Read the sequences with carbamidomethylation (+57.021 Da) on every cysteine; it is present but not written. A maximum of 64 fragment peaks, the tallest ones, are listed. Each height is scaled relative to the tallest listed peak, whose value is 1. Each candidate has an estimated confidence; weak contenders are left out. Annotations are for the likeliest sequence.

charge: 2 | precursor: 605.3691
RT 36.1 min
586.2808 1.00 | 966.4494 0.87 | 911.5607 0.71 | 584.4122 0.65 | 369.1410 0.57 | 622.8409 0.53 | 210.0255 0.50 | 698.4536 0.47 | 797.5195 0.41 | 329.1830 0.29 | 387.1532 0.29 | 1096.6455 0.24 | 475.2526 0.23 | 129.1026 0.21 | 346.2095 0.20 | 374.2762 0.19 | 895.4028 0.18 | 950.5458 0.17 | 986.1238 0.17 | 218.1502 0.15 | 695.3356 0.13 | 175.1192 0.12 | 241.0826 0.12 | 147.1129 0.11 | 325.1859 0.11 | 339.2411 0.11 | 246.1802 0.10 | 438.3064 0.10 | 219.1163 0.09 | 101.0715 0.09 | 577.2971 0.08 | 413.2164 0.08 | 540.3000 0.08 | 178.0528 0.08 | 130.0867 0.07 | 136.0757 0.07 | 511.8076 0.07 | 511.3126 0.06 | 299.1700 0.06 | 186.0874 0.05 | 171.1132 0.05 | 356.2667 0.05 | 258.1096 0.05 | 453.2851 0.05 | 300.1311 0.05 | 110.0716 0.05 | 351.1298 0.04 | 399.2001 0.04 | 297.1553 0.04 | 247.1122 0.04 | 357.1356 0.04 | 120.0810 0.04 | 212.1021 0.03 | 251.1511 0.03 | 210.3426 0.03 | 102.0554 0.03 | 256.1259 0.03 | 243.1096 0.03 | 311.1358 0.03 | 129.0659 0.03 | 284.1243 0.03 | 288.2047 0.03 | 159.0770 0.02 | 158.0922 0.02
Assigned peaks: y_8 911.5607 | y_5 584.4122 | y_6 698.4536 | y_7 797.5195 | y_10 1096.6455 | y_1-H2O 129.1026 | y_3 374.2762 | y_1 147.1129 | internal NPI 325.1859 | internal PIK 339.2411 | y_2 246.1802 | internal PIKV 438.3064 | immonium Q 101.0715 | b_4 413.2164 | y_1-NH3 130.0867 | y_9-NH3^2 511.8076 | b_3 299.1700 | b_2 171.1132 | y_3-H2O 356.2667 | internal GQN 300.1311 | internal GQNV 399.2001
Peptide: IGQNVNPIKVK
Conf.: very high, 99%
PTMs: none; Elemental formula: C54H96N16O15; Error: -0.4 ppm; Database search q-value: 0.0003; Protein: Photosystem I reaction center subunit II, chloroplastic (psaD, Q39615); Residues: 175-185; Stretches of unproven order: P7-I8

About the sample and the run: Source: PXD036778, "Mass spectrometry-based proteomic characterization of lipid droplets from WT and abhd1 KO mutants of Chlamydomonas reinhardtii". Organism of origin: Chlamydomonas reinhardtii. Recorded for this sample: material: isolated lipid droplets; treatment: nitrogen starvation; genotype: wild type. enzyme=trypsin. Mass spectrometer used: Q Exactive HF.